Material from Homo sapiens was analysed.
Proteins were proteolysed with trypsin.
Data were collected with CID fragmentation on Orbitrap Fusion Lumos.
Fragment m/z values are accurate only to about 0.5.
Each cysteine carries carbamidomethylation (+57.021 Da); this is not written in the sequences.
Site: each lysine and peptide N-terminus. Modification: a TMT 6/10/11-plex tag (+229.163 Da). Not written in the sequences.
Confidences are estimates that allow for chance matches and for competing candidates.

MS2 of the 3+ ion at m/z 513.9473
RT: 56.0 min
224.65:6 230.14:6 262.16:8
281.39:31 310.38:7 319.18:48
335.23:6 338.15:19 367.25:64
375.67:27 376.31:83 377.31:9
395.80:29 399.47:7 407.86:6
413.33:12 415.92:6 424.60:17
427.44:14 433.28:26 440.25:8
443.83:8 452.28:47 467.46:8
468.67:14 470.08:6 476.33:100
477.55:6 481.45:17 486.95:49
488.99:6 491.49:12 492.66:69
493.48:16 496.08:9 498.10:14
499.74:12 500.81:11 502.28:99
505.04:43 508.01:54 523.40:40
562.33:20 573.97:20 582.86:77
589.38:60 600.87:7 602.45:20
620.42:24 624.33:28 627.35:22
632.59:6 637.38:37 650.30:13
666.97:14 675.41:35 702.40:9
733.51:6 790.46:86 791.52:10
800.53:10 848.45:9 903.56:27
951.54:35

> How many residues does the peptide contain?
It has 9 residues.

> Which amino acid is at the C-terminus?
K, that is, lysine.

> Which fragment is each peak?
y2²⁺ at 262.16; y3²⁺ at 319.18; b4²⁺ at 338.15; y4²⁺ at 375.67; y1 at 376.31; b5²⁺ at 395.80; y5²⁺ at 433.28; b6²⁺ at 452.28; precursor-H2O³⁺ at 508.01; y2 at 523.40; b3 at 562.33; y3 at 637.38; b4 at 675.41; y4-NH3 at 733.51; b5 at 790.46; b5+i at 791.52; y5-NH3 at 848.45; b6 at 903.56

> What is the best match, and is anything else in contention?
1) M(ox)NALDLNM(ox)K (almost certain)